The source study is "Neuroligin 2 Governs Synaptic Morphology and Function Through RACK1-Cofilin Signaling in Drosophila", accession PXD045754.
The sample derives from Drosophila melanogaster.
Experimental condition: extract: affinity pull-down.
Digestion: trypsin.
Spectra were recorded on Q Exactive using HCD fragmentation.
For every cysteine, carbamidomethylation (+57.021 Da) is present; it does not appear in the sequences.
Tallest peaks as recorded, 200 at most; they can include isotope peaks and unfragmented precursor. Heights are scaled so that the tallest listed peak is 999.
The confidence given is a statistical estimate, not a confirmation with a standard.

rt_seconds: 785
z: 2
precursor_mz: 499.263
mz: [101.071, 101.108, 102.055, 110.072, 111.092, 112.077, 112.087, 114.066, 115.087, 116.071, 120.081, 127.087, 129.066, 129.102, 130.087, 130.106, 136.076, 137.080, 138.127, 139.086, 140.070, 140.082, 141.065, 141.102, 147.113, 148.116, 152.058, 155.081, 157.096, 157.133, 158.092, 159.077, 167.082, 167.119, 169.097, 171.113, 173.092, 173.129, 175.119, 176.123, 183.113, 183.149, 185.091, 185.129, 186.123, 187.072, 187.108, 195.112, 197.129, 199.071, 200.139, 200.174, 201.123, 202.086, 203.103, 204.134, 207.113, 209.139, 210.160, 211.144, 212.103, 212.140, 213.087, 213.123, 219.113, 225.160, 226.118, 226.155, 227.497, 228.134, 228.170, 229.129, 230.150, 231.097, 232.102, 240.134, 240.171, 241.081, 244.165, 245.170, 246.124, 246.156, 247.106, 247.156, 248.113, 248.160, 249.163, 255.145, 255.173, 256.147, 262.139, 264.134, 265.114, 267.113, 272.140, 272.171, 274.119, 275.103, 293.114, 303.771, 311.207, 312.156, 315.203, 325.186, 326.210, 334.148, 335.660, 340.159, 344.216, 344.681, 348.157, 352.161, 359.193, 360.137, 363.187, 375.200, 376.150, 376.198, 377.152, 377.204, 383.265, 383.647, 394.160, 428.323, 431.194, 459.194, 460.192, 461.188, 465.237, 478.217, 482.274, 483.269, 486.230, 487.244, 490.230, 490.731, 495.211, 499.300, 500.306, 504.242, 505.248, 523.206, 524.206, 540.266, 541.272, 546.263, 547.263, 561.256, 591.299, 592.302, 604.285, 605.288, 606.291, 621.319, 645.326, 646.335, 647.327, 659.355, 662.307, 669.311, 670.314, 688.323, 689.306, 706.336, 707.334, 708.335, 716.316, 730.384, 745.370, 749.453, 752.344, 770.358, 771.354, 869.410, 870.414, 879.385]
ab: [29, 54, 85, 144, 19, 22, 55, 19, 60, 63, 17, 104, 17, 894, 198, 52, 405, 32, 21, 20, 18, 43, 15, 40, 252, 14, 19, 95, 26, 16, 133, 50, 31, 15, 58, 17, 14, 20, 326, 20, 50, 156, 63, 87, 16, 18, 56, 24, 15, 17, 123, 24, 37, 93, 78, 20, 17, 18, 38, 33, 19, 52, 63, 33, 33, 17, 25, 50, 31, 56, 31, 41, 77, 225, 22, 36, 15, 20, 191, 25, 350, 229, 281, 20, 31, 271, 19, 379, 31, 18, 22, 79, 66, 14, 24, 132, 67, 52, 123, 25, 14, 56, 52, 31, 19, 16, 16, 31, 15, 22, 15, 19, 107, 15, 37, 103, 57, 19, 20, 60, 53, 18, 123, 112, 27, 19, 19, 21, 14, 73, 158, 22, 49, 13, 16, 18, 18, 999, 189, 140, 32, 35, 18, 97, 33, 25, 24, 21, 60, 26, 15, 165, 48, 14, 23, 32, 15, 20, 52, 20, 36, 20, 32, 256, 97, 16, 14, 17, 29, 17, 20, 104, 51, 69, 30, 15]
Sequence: KVTEYETK, probability 0.99
PTMs: none
Calculated mass: 996.5128 Da
Intensity explained: 25%
Peak labels:
y(1): 147.113
y(2): 248.160
y(3): 377.204
y(4): 540.266
y(5): 669.311
y(6): 770.358
b(2): 228.170
b(5): 621.319
y(1)-H2O: 129.102
y(1)-NH3: 130.087
y(2)-H2O: 230.150
y(3)-H2O: 359.193
y(6)-H2O: 752.344
b(2)-H2O: 210.160
b(2)-NH3: 211.144
b(3)-H2O: 311.207
a(1): 101.108
a(2): 200.174
imm. E: 102.055
imm. Y: 136.076
y(1)-H2O iso1: 130.106
imm. Y iso1: 137.080
y(1) iso1: 148.116
y(2) iso1: 249.163
y(4) iso1: 541.272
y(6) iso1: 771.354